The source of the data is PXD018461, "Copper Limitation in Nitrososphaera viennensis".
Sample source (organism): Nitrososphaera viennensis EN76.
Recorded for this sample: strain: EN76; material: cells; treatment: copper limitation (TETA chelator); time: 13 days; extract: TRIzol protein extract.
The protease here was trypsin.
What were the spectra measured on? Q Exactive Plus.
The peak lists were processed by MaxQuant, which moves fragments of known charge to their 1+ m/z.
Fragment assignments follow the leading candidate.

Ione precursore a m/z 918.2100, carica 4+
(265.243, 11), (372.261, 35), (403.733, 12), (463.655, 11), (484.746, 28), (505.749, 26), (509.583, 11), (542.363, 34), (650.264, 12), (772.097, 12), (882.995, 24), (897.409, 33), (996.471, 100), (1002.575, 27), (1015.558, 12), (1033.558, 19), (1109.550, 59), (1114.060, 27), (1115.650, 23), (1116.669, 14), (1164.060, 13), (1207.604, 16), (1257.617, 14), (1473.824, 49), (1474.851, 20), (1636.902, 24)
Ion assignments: 372.261 -> y3 | 542.363 -> y5 | 1002.575 -> y9 | 1115.650 -> y10 | 1473.824 -> y14 | 1636.902 -> y15 | 882.995 -> y16(2+) | 1033.558 -> y19(2+) | 1207.604 -> y22(2+) | 897.409 -> b9 | 996.471 -> b10 | 1109.550 -> b11
Shortlist: {"SHGSKDVDAVLFSTC[Carbamidomethyl]ATEQYGSTIISEMLGIKPK": "90%"}
PTMs: carbamidomethylation on C15
Precursor mass error: +1.2 ppm
Share of listed intensity explained: 66%
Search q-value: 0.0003
Species: Nitrososphaera viennensis
Precursor neutral mass: 3668.811 Da